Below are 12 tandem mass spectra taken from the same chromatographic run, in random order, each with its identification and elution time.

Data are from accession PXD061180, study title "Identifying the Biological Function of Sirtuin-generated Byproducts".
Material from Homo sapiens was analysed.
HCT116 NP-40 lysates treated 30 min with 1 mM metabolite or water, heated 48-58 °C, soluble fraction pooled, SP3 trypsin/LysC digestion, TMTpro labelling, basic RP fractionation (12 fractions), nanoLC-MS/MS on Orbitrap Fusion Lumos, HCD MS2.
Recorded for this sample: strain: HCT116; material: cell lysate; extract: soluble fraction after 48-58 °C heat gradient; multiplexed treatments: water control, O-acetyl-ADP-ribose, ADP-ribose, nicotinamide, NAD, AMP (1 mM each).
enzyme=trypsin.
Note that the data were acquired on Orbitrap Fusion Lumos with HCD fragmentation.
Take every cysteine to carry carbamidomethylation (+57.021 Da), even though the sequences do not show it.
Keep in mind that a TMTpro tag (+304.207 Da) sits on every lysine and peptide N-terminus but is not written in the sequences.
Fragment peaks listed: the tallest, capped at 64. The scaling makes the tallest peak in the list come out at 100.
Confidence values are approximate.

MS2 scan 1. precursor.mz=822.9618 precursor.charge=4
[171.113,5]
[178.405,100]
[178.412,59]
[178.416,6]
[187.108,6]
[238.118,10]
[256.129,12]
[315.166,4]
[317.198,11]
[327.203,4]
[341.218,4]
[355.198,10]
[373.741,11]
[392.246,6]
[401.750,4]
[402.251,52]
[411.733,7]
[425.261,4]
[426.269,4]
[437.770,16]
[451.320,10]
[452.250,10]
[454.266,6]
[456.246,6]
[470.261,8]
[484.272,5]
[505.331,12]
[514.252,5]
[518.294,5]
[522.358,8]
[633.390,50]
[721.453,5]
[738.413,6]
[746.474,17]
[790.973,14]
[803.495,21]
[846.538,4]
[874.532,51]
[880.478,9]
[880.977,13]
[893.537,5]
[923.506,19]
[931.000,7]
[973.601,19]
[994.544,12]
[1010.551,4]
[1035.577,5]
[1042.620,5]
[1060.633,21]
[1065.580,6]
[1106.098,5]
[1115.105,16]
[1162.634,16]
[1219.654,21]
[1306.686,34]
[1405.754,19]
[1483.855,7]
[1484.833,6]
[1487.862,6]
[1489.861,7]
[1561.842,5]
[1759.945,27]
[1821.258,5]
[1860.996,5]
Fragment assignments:
mz,ion
425.261,y3
411.733,y7^2+
923.506,y8
994.544,y9
1065.580,y10
1162.634,y11
1219.654,y12
1306.686,y13
1405.754,y14
1561.842,y16
1759.945,y18
880.478,y18^2+
1860.996,y19
931.000,y19^2+
1115.105,y23^2+
392.246,b1
505.331,b2
633.390,b3
746.474,b4
803.495,b5
874.532,b6
973.601,b7
1060.633,b8
1106.098,y23-18^2+
1042.620,b8-18
846.538,a6
171.113,internal LG
187.108,internal VS
238.118,internal PGT-18
256.129,internal PGT
315.166,internal GAVS
341.218,internal LGAV
355.198,internal AVSP
454.266,internal PTGVV
470.261,internal PGTLT
880.977,y18^2+ iso1
Ranked matches: {"SLQLGAVSPGTLTPTGVVSGPAATPTAQHLR": "confident, 99%"}
tR = 72.2 min

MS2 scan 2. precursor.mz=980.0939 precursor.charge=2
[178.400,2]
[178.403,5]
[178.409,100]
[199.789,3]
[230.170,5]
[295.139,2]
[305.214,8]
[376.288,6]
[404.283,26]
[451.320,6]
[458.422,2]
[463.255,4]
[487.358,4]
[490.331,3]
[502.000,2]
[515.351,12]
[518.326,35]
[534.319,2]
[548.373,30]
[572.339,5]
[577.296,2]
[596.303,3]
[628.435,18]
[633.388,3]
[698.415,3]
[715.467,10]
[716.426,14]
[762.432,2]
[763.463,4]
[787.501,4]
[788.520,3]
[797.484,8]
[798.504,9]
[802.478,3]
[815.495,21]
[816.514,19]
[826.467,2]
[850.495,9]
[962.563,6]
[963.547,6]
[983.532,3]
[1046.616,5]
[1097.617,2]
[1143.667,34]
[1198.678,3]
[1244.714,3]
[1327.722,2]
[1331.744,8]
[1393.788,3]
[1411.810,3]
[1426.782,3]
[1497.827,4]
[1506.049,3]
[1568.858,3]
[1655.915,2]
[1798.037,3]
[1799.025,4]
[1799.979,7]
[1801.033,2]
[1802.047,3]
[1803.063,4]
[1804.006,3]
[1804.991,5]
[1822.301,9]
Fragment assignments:
mz,ion
451.320,y1
548.373,y2
763.463,y4
850.495,y5
1046.616,y7
1143.667,y8
572.339,y8^2+
1244.714,y9
1331.744,y10
515.351,b2
628.435,b3
715.467,b4
816.514,b5
1411.810,b11
798.504,b5-18
1393.788,b11-18
487.358,a2
788.520,a5
596.303,internal PPVSSQ
305.214,cleaved tag
Ranked matches: {"PLISTPPVSSQPK": "confident, 99%"}
tR = 48.5 min

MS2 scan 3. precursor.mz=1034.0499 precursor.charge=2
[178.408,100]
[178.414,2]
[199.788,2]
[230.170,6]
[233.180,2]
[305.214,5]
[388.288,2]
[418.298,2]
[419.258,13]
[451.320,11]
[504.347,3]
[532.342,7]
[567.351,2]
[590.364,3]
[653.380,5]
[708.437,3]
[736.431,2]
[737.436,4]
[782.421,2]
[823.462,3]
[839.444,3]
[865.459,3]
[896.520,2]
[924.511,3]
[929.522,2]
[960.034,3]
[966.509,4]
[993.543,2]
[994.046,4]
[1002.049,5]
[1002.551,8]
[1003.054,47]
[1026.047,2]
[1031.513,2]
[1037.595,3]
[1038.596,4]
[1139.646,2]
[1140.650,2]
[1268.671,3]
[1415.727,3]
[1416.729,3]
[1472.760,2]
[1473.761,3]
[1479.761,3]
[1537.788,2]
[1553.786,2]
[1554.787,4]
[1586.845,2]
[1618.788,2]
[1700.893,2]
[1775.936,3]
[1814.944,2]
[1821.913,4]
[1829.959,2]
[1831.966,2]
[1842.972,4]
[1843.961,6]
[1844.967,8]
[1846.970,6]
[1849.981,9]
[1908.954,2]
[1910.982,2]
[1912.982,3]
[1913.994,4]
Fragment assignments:
mz,ion
451.320,y1
653.380,y3
782.421,y4
419.258,b1
532.342,b2
736.431,b4
823.462,b5
924.511,b6
1037.595,b7
865.459,y5-64
966.509,y6-64
504.347,a2
708.437,a4
896.520,a6
1002.049,p-64^2+
305.214,cleaved tag
1002.551,p-64^2+ iso1
1038.596,b7 iso1
Ranked matches: {"NIGFSTLTM(ox)ESDK": "confident, 99%"}
tR = 52.1 min

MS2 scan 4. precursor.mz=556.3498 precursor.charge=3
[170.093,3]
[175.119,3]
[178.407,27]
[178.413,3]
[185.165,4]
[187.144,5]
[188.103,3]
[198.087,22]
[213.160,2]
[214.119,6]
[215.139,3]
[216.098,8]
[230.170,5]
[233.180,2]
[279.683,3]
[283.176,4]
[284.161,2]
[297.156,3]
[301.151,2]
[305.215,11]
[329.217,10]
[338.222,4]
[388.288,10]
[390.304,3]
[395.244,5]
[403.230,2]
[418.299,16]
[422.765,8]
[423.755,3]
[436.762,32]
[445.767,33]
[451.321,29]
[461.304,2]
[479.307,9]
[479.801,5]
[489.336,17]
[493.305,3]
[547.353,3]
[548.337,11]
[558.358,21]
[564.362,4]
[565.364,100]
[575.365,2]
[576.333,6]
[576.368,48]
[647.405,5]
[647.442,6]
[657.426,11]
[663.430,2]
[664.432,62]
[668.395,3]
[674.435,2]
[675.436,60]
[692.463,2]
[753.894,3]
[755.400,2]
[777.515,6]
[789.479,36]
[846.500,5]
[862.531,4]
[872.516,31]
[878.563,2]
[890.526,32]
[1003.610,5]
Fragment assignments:
mz,ion
451.321,y1
565.364,y2
664.432,y3
777.515,y4
878.563,y5
418.299,b1
489.336,b2
576.368,b3
675.436,b4
789.479,b5
890.526,b6
1003.610,b7
547.353,y2-18
548.337,y2-17
647.405,y3-17
558.358,b3-18
657.426,b4-18
872.516,b6-18
390.304,a1
647.442,a4
862.531,a6
185.165,internal LV-28
187.144,internal TL-28
188.103,internal NT-28
198.087,internal NT-18
213.160,internal LV
214.119,internal VN
215.139,internal TL
216.098,internal NT
301.151,internal SVN
305.215,cleaved tag
Ranked matches: {"IASVNTLVNK": "confident, 99%"}
tR = 53.5 min

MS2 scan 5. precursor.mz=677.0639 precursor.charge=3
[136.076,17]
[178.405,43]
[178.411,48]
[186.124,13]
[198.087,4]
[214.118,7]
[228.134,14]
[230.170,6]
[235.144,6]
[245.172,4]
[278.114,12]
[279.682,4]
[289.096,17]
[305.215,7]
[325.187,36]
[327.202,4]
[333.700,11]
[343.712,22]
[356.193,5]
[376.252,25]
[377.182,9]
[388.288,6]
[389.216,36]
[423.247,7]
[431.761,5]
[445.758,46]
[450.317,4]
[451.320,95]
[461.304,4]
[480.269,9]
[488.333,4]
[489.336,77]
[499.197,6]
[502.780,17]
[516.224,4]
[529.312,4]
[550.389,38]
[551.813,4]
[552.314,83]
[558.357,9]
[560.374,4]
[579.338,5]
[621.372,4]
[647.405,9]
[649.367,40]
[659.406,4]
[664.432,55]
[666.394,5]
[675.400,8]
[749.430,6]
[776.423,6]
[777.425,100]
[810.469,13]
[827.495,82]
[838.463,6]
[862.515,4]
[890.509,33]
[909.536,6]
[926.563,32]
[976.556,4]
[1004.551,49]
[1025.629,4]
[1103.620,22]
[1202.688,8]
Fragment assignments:
mz,ion
451.320,y1
550.389,y2
664.432,y3
827.495,y4
926.563,y5
1025.629,y6
376.252,b1
489.336,b2
649.367,b3
777.425,b4
890.509,b5
1004.551,b6
1103.620,b7
1202.688,b8
647.405,y3-17
810.469,y4-17
909.536,y5-17
621.372,a3
749.430,a4
862.515,a5
976.556,a6
186.124,internal NV-28
214.118,internal NV
228.134,internal LN
278.114,internal YN
289.096,internal CQ
327.202,internal LNV
356.193,internal QLN
377.182,internal VYN
516.224,internal CQLN
136.076,immonium Y
305.215,cleaved tag
Ranked matches: {"AICQLNVVYNVK": "confident, 99%"}
tR = 66.1 min

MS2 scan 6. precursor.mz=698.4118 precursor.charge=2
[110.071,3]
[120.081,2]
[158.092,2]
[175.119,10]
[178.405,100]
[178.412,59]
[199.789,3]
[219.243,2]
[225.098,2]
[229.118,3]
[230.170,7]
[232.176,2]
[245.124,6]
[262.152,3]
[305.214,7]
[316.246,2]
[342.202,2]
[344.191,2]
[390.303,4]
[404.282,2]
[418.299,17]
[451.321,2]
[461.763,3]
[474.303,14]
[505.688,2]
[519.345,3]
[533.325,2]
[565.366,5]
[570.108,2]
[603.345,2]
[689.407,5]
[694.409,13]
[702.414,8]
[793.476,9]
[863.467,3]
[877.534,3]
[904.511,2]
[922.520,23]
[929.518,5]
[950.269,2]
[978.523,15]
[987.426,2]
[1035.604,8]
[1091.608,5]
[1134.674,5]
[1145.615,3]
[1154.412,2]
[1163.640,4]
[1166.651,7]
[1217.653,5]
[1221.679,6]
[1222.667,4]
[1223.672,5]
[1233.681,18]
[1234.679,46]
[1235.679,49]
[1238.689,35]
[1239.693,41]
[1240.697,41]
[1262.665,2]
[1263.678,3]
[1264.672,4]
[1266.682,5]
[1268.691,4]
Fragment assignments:
mz,ion
175.119,y1
262.152,y2
474.303,y4
603.345,y5
702.414,y6
978.523,y8
418.299,b1
565.366,b2
694.409,b3
793.476,b4
922.520,b5
1035.604,b6
1134.674,b7
158.092,y1-17
245.124,y2-17
344.191,y3-17
904.511,b5-18
390.303,a1
689.407,p-18^2+
342.202,internal VEL
120.081,immonium F
305.214,cleaved tag
Ranked matches: {"LFEVELVSR": "confident, 99%"}
tR = 74.8 min

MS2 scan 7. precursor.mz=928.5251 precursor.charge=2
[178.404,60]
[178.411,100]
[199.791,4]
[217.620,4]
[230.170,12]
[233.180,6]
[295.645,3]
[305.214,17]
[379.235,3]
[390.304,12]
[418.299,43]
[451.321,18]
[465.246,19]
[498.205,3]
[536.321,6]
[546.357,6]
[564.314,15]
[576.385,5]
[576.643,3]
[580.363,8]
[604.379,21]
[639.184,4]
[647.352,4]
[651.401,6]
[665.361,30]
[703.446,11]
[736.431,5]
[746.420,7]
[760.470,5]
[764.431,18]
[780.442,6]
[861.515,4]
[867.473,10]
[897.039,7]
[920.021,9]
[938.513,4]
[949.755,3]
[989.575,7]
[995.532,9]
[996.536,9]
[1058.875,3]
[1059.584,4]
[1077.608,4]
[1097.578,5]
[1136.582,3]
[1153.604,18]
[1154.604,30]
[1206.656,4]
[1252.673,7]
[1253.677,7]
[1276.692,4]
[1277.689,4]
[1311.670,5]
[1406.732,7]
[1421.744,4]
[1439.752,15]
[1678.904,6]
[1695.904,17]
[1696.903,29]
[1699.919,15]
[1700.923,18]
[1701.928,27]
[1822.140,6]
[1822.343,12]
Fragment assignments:
mz,ion
451.321,y1
580.363,y2
651.401,y3
780.442,y4
867.473,y5
938.513,y6
995.532,y7
1153.604,y9
1252.673,y10
418.299,b1
604.379,b2
703.446,b3
760.470,b4
861.515,b5
989.575,b7
1276.692,b10
1136.582,y9-17
390.304,a1
576.385,a2
305.214,cleaved tag
996.536,y7 iso1
1253.677,y10 iso1
1277.689,b10 iso1
Ranked matches: {"LWVGTGASEAEK": "confident, 99%"}
tR = 47.0 min

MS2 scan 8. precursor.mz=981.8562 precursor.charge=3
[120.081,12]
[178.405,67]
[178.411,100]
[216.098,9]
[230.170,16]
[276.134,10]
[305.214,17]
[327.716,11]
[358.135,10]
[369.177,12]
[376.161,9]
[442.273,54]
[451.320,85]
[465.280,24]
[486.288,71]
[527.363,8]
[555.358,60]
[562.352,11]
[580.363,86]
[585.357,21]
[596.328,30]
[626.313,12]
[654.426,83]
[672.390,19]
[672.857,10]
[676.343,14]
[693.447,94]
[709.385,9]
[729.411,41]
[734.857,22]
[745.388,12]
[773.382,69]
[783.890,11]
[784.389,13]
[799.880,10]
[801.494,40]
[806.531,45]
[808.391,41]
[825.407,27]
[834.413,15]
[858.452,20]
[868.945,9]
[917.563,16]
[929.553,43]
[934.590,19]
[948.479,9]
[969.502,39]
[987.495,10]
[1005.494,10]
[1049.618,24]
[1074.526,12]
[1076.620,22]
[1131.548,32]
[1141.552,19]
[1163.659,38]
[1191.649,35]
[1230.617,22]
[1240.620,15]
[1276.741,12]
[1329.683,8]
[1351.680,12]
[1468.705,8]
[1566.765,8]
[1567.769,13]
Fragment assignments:
mz,ion
451.320,y1
580.363,y2
693.447,y3
806.531,y4
934.590,y5
1049.618,y6
1163.659,y7
1276.741,y8
442.273,b1
555.358,b2
654.426,b3
327.716,b3^2+
801.494,b4
929.553,b5
465.280,b5^2+
1076.620,b6
1191.649,b7
596.328,b7^2+
1351.680,b8
676.343,b8^2+
1566.765,b10
783.890,b10^2+
834.413,b11^2+
1005.494,b14^2+
562.352,y2-18
917.563,y5-17
825.407,b11-18^2+
527.363,a2
216.098,internal TN
276.134,internal FQ
358.135,internal NDQ
120.081,immonium F
305.214,cleaved tag
784.389,b10^2+ iso1
1567.769,b10 iso1
Ranked matches: {"HIVFQFDCTNTLNDQLLEK": "confident, 99%"}
tR = 82.9 min

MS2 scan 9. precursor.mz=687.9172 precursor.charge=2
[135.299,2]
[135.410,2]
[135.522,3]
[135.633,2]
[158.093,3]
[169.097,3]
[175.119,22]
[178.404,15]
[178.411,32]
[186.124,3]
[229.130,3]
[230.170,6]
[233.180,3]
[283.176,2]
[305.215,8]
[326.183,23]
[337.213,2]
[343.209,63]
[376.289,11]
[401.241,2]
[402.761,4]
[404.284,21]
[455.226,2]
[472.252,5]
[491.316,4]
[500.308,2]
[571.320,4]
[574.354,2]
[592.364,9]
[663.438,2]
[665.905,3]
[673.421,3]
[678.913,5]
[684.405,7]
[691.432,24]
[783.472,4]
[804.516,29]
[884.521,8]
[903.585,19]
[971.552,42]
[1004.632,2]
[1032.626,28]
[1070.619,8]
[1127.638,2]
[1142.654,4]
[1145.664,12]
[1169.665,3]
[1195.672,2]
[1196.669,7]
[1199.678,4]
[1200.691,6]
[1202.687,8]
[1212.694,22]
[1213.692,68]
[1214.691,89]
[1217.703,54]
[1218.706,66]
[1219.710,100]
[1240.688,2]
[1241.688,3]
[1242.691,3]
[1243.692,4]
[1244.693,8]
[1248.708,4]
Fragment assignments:
mz,ion
175.119,y1
343.209,y3
472.252,y4
571.320,y5
684.405,y6
783.472,y7
884.521,y8
971.552,y9
404.284,b1
491.316,b2
592.364,b3
691.432,b4
804.516,b5
903.585,b6
1032.626,b7
158.093,y1-17
229.130,y2-17
326.183,y3-17
455.226,y4-17
574.354,b3-18
673.421,b4-18
376.289,a1
663.438,a4
1004.632,a7
678.913,p-18^2+
401.241,internal STVL
305.215,cleaved tag
Ranked matches: {"VSTVLVEPAR": "confident, 99%"}
tR = 33.8 min

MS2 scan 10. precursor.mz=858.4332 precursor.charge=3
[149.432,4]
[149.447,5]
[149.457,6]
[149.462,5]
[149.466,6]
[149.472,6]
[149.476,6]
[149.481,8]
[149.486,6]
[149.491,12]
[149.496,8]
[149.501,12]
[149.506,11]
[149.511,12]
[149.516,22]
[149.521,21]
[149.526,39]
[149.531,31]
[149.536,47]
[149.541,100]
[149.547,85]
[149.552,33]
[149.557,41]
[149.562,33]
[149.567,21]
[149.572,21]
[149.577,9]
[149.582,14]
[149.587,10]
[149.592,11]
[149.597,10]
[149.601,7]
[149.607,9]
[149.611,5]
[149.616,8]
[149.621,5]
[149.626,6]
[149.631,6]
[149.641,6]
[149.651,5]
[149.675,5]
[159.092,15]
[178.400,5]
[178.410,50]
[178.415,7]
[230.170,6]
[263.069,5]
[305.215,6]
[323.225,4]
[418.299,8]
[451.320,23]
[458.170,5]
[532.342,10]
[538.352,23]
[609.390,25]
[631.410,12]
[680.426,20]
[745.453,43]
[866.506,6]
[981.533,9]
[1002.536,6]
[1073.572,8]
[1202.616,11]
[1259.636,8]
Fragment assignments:
mz,ion
451.320,y1
538.352,y2
609.390,y3
680.426,y4
866.506,y5
981.533,y6
418.299,b1
532.342,b2
631.410,b3
745.453,b4
1002.536,b6
1073.572,b7
1202.616,b8
1259.636,b9
458.170,internal PCAE
159.092,immonium W
305.215,cleaved tag
Ranked matches: {"INVNPCAEGWM(ox)DWAASK": "probable, 85%", "INVNPCAEGW(ox)MDWAASK": "unlikely, 10%"}
The site of the modification is ambiguous.
tR = 72.0 min

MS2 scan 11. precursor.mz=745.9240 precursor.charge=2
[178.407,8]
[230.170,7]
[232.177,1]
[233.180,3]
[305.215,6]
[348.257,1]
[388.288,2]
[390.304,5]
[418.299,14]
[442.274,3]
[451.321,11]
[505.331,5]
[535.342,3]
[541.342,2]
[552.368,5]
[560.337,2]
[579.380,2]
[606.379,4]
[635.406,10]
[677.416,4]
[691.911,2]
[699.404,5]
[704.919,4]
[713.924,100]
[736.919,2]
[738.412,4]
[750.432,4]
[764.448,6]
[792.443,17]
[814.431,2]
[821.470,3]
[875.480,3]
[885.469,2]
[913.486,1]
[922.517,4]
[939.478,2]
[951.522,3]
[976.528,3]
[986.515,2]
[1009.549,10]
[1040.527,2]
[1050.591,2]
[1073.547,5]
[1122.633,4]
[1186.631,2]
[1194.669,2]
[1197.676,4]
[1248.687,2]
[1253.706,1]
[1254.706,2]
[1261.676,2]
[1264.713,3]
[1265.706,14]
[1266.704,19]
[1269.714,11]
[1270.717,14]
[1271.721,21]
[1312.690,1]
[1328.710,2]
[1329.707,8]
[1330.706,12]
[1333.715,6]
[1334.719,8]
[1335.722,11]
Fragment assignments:
mz,ion
451.321,y1
552.368,y2
699.404,y3
814.431,y4
885.469,y5
986.515,y6
1073.547,y7
418.299,b1
505.331,b2
606.379,b3
677.416,b4
792.443,b5
939.478,b6
1040.527,b7
535.342,y2-17
635.406,y3-64
750.432,y4-64
821.470,y5-64
922.517,y6-64
1009.549,y7-64
875.480,b6-64
976.528,b7-64
390.304,a1
764.448,a5
713.924,p-64^2+
736.919,p-18^2+
305.215,cleaved tag
Ranked matches: {"LSTADM(ox)TK": "confident, 99%"}
tR = 14.9 min

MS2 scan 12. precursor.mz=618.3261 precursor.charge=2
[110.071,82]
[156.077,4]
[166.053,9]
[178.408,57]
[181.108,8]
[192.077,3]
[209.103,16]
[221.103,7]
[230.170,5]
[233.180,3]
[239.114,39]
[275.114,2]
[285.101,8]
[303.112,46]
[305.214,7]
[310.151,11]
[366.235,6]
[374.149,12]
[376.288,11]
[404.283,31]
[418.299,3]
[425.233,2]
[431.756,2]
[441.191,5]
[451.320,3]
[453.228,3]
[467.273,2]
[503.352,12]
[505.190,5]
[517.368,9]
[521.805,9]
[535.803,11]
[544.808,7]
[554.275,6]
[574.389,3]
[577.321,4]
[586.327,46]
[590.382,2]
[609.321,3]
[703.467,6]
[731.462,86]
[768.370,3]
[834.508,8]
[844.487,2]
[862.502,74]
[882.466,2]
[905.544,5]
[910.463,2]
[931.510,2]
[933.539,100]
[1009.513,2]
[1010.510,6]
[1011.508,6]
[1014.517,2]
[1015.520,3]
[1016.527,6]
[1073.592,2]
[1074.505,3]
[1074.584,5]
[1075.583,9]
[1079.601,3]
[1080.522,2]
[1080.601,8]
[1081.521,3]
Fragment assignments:
mz,ion
166.053,y1
303.112,y2
374.149,y3
505.190,y4
404.283,b1
503.352,b2
731.462,b4
862.502,b5
933.539,b6
535.803,b7^2+
239.114,y2-64
285.101,y2-18
310.151,y3-64
441.191,y4-64
554.275,y5-64
768.370,y7-64
844.487,b5-18
376.288,a1
590.382,a3
703.467,a4
834.508,a5
905.544,a6
586.327,p-64^2+
609.321,p-18^2+
181.108,internal AH-28
209.103,internal AH
453.228,internal LMAH
110.071,immonium H
305.214,cleaved tag
Ranked matches: {"VVDLMAHM(ox)": "confident, 99%"}
tR = 43.0 min